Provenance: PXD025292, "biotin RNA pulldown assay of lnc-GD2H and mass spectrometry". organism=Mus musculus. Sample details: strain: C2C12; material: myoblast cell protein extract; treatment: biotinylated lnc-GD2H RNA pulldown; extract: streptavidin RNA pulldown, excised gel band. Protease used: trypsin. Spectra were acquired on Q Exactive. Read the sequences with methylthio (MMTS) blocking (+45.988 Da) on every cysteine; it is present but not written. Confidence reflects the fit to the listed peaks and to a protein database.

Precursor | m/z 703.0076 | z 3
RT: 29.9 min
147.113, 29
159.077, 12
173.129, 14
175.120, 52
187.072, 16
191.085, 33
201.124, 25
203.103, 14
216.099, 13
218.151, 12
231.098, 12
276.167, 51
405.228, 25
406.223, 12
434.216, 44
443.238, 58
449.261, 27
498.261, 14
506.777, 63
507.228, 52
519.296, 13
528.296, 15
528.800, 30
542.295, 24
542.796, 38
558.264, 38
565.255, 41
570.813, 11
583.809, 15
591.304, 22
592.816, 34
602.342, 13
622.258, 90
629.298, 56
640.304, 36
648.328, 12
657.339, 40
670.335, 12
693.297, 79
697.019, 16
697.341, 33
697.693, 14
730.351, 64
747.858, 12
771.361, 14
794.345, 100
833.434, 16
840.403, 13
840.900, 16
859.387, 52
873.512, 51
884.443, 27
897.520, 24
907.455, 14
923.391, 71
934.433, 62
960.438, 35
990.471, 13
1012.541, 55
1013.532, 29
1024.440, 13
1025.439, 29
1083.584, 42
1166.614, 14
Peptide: KLQRELEDATETADAM[+15.9949]NR (very strong)
Modifications: oxidation on M16 | Theoretical neutral mass: 2106.0011 Da | Share of listed intensity explained: 60% | Bonds covered: 9 of 17 | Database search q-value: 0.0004 | Protein match: Myosin-9 (Myh9, Q8VDD5) | Neutral mass: 2106.001 Da | Order not fixed by the main ion series: K1-E7, A15-N17
Explained peaks: 175.120 y1 +R, 507.228 y4 +AM[+15.9949]N, 622.258 y5 +D, 693.297 y6 +A, 794.345 y7 +T, 923.391 y8 +E, 1024.440 y9 +T, 897.520 b7, 449.261 b7²⁺, 1012.541 b8 +D, 506.777 b8²⁺, 1083.584 b9 +A, 542.295 b9²⁺, 592.816 b10²⁺ +T, 657.339 b11²⁺ +E, 443.238 y4-CH4SO, 558.264 y5-CH4SO, 629.298 y6-CH4SO, 730.351 y7-CH4SO, 859.387 y8-CH4SO, 960.438 y9-CH4SO, 498.261 b8-NH3²⁺, 1166.614 b10-H2O, 583.809 b10-H2O²⁺, 648.328 b11-H2O²⁺, 697.341 p-NH3³⁺, 159.077 internal DA-CO, 187.072 internal DA, 203.103 internal TE-CO, 231.098 internal TE